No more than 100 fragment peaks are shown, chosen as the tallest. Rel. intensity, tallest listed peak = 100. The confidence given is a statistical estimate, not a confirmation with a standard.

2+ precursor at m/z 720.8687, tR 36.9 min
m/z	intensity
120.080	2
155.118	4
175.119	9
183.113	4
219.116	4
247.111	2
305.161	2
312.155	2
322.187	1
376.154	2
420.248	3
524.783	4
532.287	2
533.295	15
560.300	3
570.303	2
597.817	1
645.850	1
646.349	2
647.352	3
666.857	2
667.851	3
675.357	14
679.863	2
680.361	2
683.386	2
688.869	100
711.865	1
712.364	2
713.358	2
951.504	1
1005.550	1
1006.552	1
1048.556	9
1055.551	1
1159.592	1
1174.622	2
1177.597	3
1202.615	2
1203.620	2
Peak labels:
175.119 → y(1) +R
322.187 → y(2) +F
570.303 → y(4) +FT
683.386 → y(5) +I
420.248 → y(6)²⁺ +R
533.295 → y(8)²⁺ +PE
597.817 → y(9)²⁺ +E
647.352 → y(10)²⁺ +V
247.111 → b(2) +M[Oxidation]V
376.154 → b(3) +E
305.161 → y(2)-NH3
951.504 → y(7)-NH3
1048.556 → y(8)-NH3
524.783 → y(8)-NH3²⁺
1177.597 → y(9)-NH3
183.113 → b(2)-CH4SO
312.155 → b(3)-CH4SO
1055.551 → b(9)-CH4SO
1202.615 → b(10)-CH4SO
219.116 → a(2)
688.869 → precursor-CH4SO²⁺
711.865 → precursor-H2O²⁺
120.080 → imm. F
1203.620 → b(10)-CH4SO isotope
Top hit: M[Oxidation]VEPERIFTFR [almost certain, 99%]
Mods: oxidation on M1
Mass error: -0.2 ppm
Cleavages seen: 8 of 10
Precursor neutral mass: 1439.723 Da

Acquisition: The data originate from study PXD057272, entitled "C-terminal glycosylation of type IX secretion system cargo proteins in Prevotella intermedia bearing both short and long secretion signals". The sample originates from Prevotella intermedia ATCC 25611 = DSM 20706. Recorded for this sample: strain: ATCC 25611; medium: brain-heart infusion and tryptic soy broth with hemin, vitamin K and cysteine; time: 24 h growth. Enzyme used for proteolysis: trypsin. Instrument for these spectra: Orbitrap Fusion Lumos.